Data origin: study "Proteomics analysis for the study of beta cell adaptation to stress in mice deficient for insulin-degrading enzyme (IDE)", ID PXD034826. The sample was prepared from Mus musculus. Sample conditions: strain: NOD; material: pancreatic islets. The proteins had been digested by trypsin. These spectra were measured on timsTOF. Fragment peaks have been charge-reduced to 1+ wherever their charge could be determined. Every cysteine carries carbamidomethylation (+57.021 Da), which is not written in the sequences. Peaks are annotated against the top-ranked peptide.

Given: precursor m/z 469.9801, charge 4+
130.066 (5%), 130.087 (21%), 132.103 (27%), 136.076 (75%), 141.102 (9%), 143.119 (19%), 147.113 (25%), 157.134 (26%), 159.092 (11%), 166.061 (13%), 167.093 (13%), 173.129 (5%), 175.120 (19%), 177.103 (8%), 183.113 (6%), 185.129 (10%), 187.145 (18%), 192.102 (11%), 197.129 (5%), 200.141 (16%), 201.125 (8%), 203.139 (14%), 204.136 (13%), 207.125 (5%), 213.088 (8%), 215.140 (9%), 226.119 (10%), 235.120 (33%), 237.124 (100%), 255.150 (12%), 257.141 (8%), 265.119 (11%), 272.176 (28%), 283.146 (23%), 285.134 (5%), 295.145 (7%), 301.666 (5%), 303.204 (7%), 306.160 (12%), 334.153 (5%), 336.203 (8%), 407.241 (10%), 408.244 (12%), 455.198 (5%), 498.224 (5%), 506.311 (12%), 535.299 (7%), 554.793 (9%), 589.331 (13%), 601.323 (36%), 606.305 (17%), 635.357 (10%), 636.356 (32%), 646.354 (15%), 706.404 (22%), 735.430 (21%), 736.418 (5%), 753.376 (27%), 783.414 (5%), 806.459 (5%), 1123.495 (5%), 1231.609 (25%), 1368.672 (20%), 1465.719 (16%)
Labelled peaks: 136.076 -> immonium Y; 204.136 -> y2+; 237.124 -> a2+; 265.119 -> b2+; 303.204 -> y3+; 589.331 -> y6+; 646.354 -> y7+; 783.414 -> y8+; 1231.609 -> y12+; 1368.672 -> y13+; 1465.719 -> y14+
Leading candidate: TYFPHFDVSHGSAQVKG (prob. 0.99)
Mass error: +0.5 ppm
Backbone bonds with an ion: 9 of 16
Stretches of unproven order: T1-Y2, F6-S9, S12-Q14, K16-G17